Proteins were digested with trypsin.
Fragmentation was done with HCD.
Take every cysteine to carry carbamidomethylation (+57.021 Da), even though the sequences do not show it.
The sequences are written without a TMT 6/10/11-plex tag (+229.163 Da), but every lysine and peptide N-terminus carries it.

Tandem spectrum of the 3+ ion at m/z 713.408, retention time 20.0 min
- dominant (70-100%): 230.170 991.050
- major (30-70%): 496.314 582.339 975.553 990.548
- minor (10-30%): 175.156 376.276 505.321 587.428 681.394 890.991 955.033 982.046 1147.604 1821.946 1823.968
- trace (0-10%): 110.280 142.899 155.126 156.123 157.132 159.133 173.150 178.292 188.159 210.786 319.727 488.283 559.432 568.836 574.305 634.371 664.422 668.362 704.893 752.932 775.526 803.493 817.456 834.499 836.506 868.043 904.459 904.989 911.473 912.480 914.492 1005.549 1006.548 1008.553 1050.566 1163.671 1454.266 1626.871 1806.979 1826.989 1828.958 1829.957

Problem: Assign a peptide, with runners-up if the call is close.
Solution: KSEGDGDKEEK [99%]

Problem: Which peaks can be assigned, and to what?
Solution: 230.17 is whole tag; 376.28 is y1; 488.28 is b5^2; 496.31 is y4^2; 505.32 is y2; 559.43 is a1; 574.31 is b7^2; 582.34 is y6^2; 587.43 is b1; 668.36 is y8^2; 752.93 is b8^2; 817.46 is b9^2; 975.55 is b5; 1147.60 is b7; 1163.67 is y6

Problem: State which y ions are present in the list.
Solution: y1, y2, y4, y6 and y8.

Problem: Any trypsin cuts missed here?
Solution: The number of missed sites is 2: after K1 and K8.

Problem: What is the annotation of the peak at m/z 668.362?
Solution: The peak at m/z 668.362 belongs to y8^2, i.e. the last 8 residues (GDGDKEEK), charge 2+.